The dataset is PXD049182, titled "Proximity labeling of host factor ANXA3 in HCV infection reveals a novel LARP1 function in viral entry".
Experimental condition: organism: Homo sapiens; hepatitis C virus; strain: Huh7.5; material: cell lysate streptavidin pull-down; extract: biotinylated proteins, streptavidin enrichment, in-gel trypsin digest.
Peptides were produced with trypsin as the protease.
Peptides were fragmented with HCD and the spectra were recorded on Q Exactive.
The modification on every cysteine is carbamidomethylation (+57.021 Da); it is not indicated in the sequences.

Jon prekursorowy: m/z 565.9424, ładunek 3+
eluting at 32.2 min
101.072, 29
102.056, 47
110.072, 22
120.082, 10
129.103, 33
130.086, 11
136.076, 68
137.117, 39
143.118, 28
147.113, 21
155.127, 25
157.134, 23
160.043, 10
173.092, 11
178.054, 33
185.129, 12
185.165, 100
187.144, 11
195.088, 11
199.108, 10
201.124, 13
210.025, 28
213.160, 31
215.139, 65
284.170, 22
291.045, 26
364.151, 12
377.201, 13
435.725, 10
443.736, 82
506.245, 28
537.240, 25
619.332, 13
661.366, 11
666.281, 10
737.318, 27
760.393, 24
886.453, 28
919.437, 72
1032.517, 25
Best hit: GHENVEAAQAEYIEK[+8.0142]
P(correct): 99%
Modifications: a heavy SILAC label on K15
Theoretical neutral mass: 1694.7991 Da
Share of listed intensity explained: 33%
From protein: Propionyl-CoA carboxylase beta chain, mitochondrial (PCCB, P05166)
Residues: 475-489
Precursor neutral mass: 1694.805 Da
Peak identities: 101.072 = Imm-Q, 102.056 = Imm-E, 110.072 = Imm-H, 136.076 = Imm-Y, 137.117 = y1-H2O, 155.127 = y1, 195.088 = b2, 284.170 = y2, 364.151 = AEY internal, 435.725 = y7-H2O++, 537.240 = b5, 666.281 = b6, 737.318 = b7, 760.393 = y6